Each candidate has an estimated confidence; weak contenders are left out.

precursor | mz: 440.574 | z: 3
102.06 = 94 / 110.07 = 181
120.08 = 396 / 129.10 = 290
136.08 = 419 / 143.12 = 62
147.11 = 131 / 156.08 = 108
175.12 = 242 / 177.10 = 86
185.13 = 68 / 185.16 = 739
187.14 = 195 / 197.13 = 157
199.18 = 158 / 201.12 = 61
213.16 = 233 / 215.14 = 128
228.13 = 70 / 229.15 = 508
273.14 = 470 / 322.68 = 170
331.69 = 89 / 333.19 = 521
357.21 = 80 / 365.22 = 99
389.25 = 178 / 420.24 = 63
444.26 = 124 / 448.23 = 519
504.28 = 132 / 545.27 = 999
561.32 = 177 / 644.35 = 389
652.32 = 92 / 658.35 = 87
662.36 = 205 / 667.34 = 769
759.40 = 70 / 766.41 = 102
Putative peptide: HGPGVLTLPDGTR [99%]
Chemical formula: C57H94N18O18
Theoretical neutral mass: 1318.6993 Da
Intensity explained: 58%
Bonds covered: 6 of 12
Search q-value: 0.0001
Source protein: Phosphatidylinositol-4-phosphate 5-kinase (GL50803_0014628, A8B5S2)
Location: 272-284
Organism: Giardia intestinalis
Neutral mass: 1318.700 Da
Labelled peaks:
102.06 = 94 (unassigned) / 110.07 = 181 (imm. H)
120.08 = 396 (unassigned) / 129.10 = 290 (unassigned)
136.08 = 419 (unassigned) / 143.12 = 62 (unassigned)
147.11 = 131 (unassigned) / 156.08 = 108 (unassigned)
175.12 = 242 (y1) / 177.10 = 86 (unassigned)
185.13 = 68 (unassigned) / 185.16 = 739 (int. VL-28)
187.14 = 195 (int. LT-28) / 197.13 = 157 (int. LT-18)
199.18 = 158 (unassigned) / 201.12 = 61 (unassigned)
213.16 = 233 (int. VL) / 215.14 = 128 (int. LT)
228.13 = 70 (unassigned) / 229.15 = 508 (unassigned)
273.14 = 470 (y5^2+) / 322.68 = 170 (b7-18^2+)
331.69 = 89 (b7^2+) / 333.19 = 521 (y3)
357.21 = 80 (unassigned) / 365.22 = 99 (unassigned)
389.25 = 178 (unassigned) / 420.24 = 63 (a5)
444.26 = 124 (unassigned) / 448.23 = 519 (b5)
504.28 = 132 (unassigned) / 545.27 = 999 (y5)
561.32 = 177 (b6) / 644.35 = 389 (b7-18)
652.32 = 92 (unassigned) / 658.35 = 87 (y6)
662.36 = 205 (b7) / 667.34 = 769 (unassigned)
759.40 = 70 (y7) / 766.41 = 102 (unassigned)

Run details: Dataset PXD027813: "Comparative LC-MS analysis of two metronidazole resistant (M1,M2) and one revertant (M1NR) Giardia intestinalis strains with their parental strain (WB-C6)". Origin (species): Giardia lamblia ATCC 50803. Sample details: material: trophozoite cells; medium: TYI-S-33; strain: WB-C6; genotype: parental, metronidazole sensitive. Cleavage enzyme: trypsin. Instrument used: Q Exactive Plus. Fragmentation used: HCD.